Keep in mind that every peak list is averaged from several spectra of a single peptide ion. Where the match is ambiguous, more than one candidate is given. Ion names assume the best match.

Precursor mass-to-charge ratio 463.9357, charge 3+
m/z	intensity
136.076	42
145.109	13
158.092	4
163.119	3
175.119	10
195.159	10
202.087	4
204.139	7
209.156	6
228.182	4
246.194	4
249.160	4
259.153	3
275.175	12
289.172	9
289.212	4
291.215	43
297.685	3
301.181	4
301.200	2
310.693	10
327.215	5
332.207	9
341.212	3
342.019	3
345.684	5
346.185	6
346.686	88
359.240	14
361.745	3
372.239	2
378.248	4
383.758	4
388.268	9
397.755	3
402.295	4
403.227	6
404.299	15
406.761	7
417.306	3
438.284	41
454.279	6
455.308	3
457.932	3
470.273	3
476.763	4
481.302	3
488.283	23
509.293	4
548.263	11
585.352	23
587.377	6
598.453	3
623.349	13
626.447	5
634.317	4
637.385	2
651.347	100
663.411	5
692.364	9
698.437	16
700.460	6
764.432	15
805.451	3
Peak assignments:
| m/z | ion |
|---|---|
| 291.215 | y1 |
| 438.284 | y2 |
| 585.352 | y3 |
| 698.437 | y4 |
| 417.306 | b1 |
| 209.156 | b1++ |
| 289.172 | b2++ |
| 692.364 | b3 |
| 346.686 | b3++ |
| 805.451 | b4 |
| 403.227 | b4++ |
| 476.763 | b5++ |
| 341.212 | y4-NH3++ |
| 457.932 | prec-H2O+++ |
| 145.109 | intact tag |
Best candidate: [iTRAQ4plex]-K[iTRAQ4plex]C[Carbamidomethyl]DLFFK[iTRAQ4plex] (99%)
Mods: an iTRAQ 4-plex tag on the N-terminus, an iTRAQ 4-plex tag on K1, carbamidomethylation on C2 and an iTRAQ 4-plex tag on K7; Chemical formula: C57[13C]9H104N13[15N]3O14S; Intensity explained: 38%; Cleavages seen: 6 of 6; Order not shown by the fragments: none

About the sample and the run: The sample was prepared from Plasmodium falciparum. Note that fragmentation was by HCD.